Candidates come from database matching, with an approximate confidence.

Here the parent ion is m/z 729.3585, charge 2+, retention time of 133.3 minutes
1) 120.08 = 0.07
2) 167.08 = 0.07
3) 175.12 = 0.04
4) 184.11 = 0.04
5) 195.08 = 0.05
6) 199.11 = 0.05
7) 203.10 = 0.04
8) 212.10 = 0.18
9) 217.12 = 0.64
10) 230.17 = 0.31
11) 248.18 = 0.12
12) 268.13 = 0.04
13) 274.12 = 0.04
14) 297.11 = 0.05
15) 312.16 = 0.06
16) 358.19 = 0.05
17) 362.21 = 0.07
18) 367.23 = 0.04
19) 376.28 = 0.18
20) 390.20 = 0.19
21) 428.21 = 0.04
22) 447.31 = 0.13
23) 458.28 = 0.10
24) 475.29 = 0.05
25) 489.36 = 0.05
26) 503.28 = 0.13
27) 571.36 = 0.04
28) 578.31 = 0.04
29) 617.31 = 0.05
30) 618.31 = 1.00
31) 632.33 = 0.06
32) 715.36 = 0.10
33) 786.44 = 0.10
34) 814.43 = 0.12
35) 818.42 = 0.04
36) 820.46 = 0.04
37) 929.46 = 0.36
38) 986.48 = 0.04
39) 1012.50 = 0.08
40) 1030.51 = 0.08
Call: [TMT6plex]-C[Carbamidomethyl]LDPVDTPNPT
Assignment confidence: 99%
Lower-ranked matches: none found
Molecular formula: C59[13C]4H101N14[15N]O22S
Calculated monoisotopic mass: 1456.7071 Da
Error: -3.2 ppm
Matched intensity: 73%
Source protein: Antileukoproteinase (SLPI, P03973)
Position in protein: 72-82
Species: Homo sapiens
Neutral mass: 1456.702 Da
Termini: one end was not made by the enzyme
Peak identities: y2 at 217.12; y4 at 428.21; b1 at 390.20; b2 at 503.28; b3 at 618.31; b4 at 715.36; b5 at 814.43; b6 at 929.46; b7 at 1030.51; y2-H2O at 199.11; b7-H2O at 1012.50; a1 at 362.21; a2 at 475.29; a5 at 786.44; internal PN-CO at 184.11; internal PN at 212.10; internal DPV at 312.16; tag ion at 230.17

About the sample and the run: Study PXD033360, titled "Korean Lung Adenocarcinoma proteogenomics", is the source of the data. Biological source: Homo sapiens. The proteins were cleaved with trypsin. Peptides were fragmented with HCD and the spectra were recorded on Q Exactive.